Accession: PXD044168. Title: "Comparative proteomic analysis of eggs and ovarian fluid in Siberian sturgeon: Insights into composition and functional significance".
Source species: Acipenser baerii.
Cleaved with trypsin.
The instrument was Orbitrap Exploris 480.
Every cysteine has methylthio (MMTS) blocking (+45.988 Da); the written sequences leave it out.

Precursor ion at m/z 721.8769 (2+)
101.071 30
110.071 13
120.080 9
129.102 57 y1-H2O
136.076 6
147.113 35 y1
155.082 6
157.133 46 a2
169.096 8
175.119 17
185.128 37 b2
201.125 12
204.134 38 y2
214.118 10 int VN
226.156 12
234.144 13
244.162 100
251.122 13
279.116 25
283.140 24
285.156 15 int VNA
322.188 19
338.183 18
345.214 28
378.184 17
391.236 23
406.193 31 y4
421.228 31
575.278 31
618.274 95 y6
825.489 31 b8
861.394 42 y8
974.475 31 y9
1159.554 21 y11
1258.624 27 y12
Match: AIVNAIKDPDSN[Deamidated]GK
Probability correct: 0.98
Mods: deamidation on N12
Calculated monoisotopic mass: 1441.7413 Da
Share of listed intensity explained: 53%
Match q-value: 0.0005
Observed mass: 1441.739 Da
Residues whose order the peaks leave open: A1-I2, N4-A5, K7-D8, P9-D10, S11-N12